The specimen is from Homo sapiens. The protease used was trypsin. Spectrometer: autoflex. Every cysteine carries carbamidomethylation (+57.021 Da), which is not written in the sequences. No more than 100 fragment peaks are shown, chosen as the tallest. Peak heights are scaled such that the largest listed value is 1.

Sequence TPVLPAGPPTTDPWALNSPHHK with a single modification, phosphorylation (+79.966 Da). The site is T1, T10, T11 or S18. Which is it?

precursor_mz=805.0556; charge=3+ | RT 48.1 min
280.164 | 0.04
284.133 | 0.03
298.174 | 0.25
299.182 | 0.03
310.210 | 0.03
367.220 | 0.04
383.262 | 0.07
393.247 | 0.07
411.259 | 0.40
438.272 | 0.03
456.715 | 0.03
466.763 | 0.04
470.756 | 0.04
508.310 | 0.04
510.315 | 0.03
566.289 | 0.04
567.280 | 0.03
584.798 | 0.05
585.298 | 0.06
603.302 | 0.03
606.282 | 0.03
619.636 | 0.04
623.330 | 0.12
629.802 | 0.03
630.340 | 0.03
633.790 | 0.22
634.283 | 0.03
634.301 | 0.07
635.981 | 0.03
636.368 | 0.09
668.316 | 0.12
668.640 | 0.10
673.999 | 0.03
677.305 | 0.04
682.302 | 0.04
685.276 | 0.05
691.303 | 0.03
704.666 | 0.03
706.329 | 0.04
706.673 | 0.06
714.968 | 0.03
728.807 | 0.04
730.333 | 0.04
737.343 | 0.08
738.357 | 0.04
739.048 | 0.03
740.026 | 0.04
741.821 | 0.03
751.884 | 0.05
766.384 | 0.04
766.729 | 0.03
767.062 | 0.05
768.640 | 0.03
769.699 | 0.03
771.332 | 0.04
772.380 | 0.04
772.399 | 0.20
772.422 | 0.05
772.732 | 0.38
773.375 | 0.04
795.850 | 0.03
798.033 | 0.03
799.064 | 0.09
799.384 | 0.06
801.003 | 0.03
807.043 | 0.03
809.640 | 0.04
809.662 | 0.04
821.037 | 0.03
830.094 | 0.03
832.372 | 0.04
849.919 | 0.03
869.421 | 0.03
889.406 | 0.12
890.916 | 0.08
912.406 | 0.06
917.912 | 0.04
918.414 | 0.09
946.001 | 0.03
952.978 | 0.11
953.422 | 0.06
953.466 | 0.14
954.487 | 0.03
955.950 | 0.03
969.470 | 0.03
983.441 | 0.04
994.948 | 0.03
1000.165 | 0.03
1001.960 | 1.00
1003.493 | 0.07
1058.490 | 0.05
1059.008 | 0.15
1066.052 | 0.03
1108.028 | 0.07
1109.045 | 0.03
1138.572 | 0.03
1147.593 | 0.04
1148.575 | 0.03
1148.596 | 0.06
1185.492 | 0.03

S18 is the site: TPVLPAGPPTTDPWALNS[+79.9663]PHHK. The fragment evidence, y10^2+ at 633.790, y5 at 685.276 and y7 at 912.406, agrees with S18 but not with T11. The ion evidence from y10^2+ at 633.790, y5 at 685.276 and y7 at 912.406 matches a modified S18 and not a modification on T10. Agreement with b3 at 298.174, b4 at 411.259 and y18^2+ at 1001.960 is found for S18 but not for T1.

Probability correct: 99%
Peak assignments: 280.164 b3-18; 298.174 b3; 310.210 internal PVL; 383.262 a4; 393.247 b4-18; 411.259 b4; 456.715 y7^2+; 508.310 b5; 584.798 y10-98^2+; 585.298 y10-98^2+ isotope; 633.790 y10^2+; 636.368 b7; 682.302 y11-18^2+; 685.276 y5; 691.303 y11^2+; 741.821 y12^2+; 772.399 precursor-98^3+; 772.732 precursor-98^3+ isotope; 799.064 precursor-18^3+; 799.384 precursor-17^3+; 832.372 y14-17^2+; 889.406 y15^2+; 912.406 y7; 917.912 y16^2+; 918.414 y16^2+ isotope; 952.978 y18-98^2+; 953.422 y17^2+; 983.441 y8; 1001.960 y18^2+; 1058.490 y19^2+; 1108.028 y20^2+; 1147.593 b12